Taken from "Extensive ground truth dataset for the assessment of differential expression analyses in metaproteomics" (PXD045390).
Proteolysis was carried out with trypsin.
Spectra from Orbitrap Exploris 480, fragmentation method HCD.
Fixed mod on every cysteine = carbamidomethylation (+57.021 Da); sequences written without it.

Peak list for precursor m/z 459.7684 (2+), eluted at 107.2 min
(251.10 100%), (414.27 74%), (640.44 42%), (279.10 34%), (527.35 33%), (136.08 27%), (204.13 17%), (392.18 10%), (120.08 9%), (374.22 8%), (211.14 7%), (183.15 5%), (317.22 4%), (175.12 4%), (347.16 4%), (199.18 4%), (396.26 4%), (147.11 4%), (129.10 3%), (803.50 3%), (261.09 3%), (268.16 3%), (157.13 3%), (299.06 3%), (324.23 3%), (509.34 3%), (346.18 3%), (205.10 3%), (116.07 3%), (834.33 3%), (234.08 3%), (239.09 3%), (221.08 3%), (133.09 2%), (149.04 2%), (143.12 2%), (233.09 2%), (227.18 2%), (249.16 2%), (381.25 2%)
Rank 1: N(+0.98)YLLPLGK
Estimated probability: 99%
Could also be: none close
Mods: deamidation on N1
Calculated mass: 917.5222 Da
Error: +0.0 ppm
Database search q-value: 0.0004
Residues whose order the peaks leave open: none
Ions assigned:
| m/z | ion |
|---|---|
| 147.11 | y1 |
| 204.13 | y2 |
| 317.22 | y3 |
| 414.27 | y4 |
| 527.35 | y5 |
| 640.44 | y6 |
| 803.50 | y7 |
| 279.10 | b2 |
| 392.18 | b3 |
| 129.10 | y1-H2O |
| 396.26 | y4-H2O |
| 261.09 | b2-H2O |
| 251.10 | a2 |
| 183.15 | internal-LP-CO |
| 199.18 | internal-LL-CO |
| 211.14 | internal-LP |
| 227.18 | internal-LL |
| 268.16 | internal-PLG |
| 324.23 | internal-LLP |
| 381.25 | internal-LPLG |
| 136.08 | imm(Y) |